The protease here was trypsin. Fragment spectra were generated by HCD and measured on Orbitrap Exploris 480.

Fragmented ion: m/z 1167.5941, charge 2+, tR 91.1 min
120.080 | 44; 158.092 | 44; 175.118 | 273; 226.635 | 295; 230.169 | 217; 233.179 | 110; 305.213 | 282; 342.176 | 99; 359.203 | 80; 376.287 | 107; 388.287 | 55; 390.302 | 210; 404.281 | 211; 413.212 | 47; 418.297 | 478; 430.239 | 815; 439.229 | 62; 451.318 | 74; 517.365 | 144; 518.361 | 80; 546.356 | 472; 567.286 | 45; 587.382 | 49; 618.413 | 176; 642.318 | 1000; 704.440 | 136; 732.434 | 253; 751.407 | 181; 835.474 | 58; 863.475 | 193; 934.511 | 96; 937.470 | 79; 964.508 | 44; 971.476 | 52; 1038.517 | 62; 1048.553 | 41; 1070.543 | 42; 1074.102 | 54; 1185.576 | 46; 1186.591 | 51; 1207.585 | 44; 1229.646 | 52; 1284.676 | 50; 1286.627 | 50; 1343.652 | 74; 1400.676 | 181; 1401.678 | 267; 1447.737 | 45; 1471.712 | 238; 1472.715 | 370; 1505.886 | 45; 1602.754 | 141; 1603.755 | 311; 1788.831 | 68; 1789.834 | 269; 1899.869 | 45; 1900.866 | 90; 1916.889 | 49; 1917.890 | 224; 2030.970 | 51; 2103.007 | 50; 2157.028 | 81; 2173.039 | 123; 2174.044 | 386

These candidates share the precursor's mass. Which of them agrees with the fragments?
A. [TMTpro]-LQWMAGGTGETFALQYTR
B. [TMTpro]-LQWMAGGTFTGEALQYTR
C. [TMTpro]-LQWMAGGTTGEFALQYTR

B, that is, [TMTpro]-LQWMAGGTFTGEALQYTR.

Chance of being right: 99%
What each peak is:
120.080: immonium F
158.092: y1-NH3
175.118: y1
305.213: cleaved tag
390.302: a1
418.297: b1
439.229: y3
518.361: a2
546.356: b2
567.286: y4
704.440: a3
732.434: b3
751.407: y6
835.474: a4
863.475: b4
934.511: b5
937.470: y8
1038.517: y9
1048.553: b7
1185.576: y10
1286.627: y11
1343.652: y12
1400.676: y13
1401.678: y13 isotope
1471.712: y14
1472.715: y14 isotope
1602.754: y15
1788.831: y16
1899.869: y17-NH3
1900.866: y17-NH3 isotope
1916.889: y17